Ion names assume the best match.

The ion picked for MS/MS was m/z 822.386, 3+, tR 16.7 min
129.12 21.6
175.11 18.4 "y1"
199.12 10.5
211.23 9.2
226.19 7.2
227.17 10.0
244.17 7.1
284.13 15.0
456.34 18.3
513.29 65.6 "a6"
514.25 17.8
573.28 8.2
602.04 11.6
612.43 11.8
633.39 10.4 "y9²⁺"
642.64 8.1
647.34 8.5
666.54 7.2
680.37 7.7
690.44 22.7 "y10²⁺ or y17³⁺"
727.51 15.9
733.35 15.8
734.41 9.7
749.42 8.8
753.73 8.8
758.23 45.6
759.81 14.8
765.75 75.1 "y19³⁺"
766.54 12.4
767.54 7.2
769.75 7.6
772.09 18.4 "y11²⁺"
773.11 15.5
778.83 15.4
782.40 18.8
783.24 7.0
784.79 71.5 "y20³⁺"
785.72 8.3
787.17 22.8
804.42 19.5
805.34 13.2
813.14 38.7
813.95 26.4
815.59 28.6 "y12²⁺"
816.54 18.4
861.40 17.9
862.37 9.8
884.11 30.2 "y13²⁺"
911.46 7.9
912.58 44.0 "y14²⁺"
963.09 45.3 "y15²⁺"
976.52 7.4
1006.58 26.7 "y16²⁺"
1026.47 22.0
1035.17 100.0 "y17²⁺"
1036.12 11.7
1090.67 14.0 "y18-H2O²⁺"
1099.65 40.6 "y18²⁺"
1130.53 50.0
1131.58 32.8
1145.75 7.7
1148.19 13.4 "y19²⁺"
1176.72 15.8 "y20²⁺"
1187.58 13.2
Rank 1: LGPEGSTGHSYNQYSQRYHQR
Confidence: high, 99%
PTMs: none
Formula: C105H153N35O35
Theoretical neutral mass: 2464.1268 Da
Matched intensity: 47%
Observed mass: 2464.136 Da
Cleavage: one end was not made by the enzyme

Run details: The sample was obtained from Sus scrofa domesticus. Experimental condition: strain: Duroc; material: seminal plasma extracellular vesicles; method: nano-LC C18, Orbitrap Fusion Lumos, positive mode, data-dependent acquisition. Protease: trypsin. Fragmentation by HCD. Expect fragment mass errors of up to 0.5 m/z.